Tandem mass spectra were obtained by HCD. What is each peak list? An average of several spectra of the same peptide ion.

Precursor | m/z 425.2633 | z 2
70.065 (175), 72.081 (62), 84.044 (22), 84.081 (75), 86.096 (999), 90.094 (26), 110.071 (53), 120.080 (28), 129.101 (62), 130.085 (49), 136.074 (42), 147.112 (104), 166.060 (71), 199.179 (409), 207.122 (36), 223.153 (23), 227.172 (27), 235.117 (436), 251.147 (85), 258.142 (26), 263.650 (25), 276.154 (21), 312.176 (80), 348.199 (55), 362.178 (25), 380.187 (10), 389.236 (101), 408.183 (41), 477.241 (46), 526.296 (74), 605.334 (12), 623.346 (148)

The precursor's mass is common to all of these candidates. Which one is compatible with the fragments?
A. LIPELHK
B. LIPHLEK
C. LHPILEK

B, LIPHLEK.

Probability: 0.99
Peak identities:
m/z 70.07: imm. P
m/z 84.04: imm. E-H2O
m/z 84.08: imm. K-NH3
m/z 86.10: imm. L/I
m/z 110.07: imm. H
m/z 129.10: y1-H2O
m/z 130.09: y1-NH3
m/z 147.11: y1
m/z 199.18: a2
m/z 207.12: int. PH-CO
m/z 223.15: int. HL-CO
m/z 227.17: b2
m/z 235.12: int. PH
m/z 251.15: int. HL
m/z 258.14: y2-H2O
m/z 263.65: y4^2
m/z 276.15: y2
m/z 312.18: y5^2
m/z 348.20: int. IPH
m/z 362.18: int. HLE-H2O
m/z 380.19: int. HLE
m/z 389.24: y3
m/z 477.24: int. PHLE
m/z 526.30: y4
m/z 605.33: y5-H2O
m/z 623.35: y5